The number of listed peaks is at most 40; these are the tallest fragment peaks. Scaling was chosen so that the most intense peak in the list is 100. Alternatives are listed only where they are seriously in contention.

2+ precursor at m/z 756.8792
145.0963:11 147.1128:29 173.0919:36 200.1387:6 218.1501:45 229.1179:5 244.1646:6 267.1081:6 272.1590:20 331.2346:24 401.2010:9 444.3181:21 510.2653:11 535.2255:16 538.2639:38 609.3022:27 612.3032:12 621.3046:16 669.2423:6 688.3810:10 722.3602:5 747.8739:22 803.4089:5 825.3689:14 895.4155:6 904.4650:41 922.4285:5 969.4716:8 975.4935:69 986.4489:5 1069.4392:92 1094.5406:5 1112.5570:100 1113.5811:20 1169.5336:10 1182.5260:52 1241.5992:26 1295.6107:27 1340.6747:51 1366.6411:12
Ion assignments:
- y1, 147.11
- y2, 218.15
- y3, 331.23
- y4, 444.32
- y6, 688.38
- y7, 803.41
- y8, 904.47
- y9, 975.49
- y10, 1112.56
- y11, 1241.60
- y11++, 621.30
- y12, 1340.67
- b2, 173.09
- b3, 272.16
- b4, 401.20
- b5, 538.26
- b6, 609.30
- b8, 825.37
- b10, 1069.44
- b10++, 535.23
- b11, 1182.53
- b12, 1295.61
- b13, 1366.64
- y2-H2O, 200.14
- y10-H2O, 1094.54
- y11-H2O++, 612.30
- a2, 145.10
- a3, 244.16
- a5, 510.27
- precursor-H2O++, 747.87
- int VE, 229.12
- int EH, 267.11
Proposed sequence: TAVEHATDEDILAK - 99%
Modified residues: none
Formula: C64H105N17O25
Error: -1.9 ppm
Matched intensity: 93%
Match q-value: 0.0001
Protein match: Isoform 2 of Lipopolysaccharide-responsive and beige-like anchor protein (LRBA, P50851-2)
Taxon: Homo sapiens
Stretches of unproven order: T1-A2, E9-D10

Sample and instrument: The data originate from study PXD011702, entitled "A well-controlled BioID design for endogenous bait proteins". The specimen is from Homo sapiens. Recorded for this sample: strain: HCT116; material: cells; treatment: doxorubicin and biotin; dose: doxorubicin 1 µM; biotin 50 µM; time: 24 h; medium: McCoy's 5A with dialyzed FBS; extract: streptavidin enrichment of biotinylated proteins. The enzyme used for digestion was trypsin. The measurements were made on Q Exactive. Note that fragments of known charge are reported as if singly charged.